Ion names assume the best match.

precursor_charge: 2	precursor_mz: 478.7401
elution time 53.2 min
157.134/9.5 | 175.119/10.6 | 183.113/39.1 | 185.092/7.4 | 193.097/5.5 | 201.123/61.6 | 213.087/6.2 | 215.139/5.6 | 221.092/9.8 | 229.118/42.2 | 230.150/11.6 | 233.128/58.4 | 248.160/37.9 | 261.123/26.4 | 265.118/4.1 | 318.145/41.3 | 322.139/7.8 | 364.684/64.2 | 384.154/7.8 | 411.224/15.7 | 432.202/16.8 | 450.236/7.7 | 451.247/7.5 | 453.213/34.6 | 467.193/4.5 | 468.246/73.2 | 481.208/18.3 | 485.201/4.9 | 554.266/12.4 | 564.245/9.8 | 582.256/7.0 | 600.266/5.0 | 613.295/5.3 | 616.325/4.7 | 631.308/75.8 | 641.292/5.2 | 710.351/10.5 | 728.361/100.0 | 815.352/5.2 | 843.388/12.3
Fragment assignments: DP-CO internal 185.09, YG-CO internal 193.10, a2 201.12, DP internal 213.09, YG internal 221.09, b2 229.12, y2-H2O 230.15, PY-CO internal 233.13, y2 248.16, PY internal 261.12, YT internal 265.12, PYG internal 318.15, GYT internal 322.14, y6²⁺ 364.68, YGY internal 384.15, y3 411.22, y4-H2O 450.24, y4 468.25, PYGY internal 481.21, YGYT internal 485.20, PYGYT internal 582.26, y5-H2O 613.30, y5 631.31, y6-H2O 710.35, y6 728.36, y7 843.39
Assignment: IDPYGYTK
Probability: 0.99
Other possibilities: n/a
Calculated monoisotopic mass: 955.4651 Da
Explained intensity: 81%
Backbone bonds with an ion: 6 of 7
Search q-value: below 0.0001
Source protein: Efflux transporter, RND family, MFP subunit (SPO1497, Q5LTB7)
Organism: Ruegeria pomeroyi
Residues whose order the peaks leave open: T7-K8

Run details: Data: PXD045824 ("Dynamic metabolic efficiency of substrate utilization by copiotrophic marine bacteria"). The study covers Alteromonas macleodii and Ruegeria pomeroyi DSS-3. Sample details: strain: DSS-3; material: cells; medium: glucose + acetate. Proteolytic enzyme: trypsin. Instrument used: Orbitrap Fusion.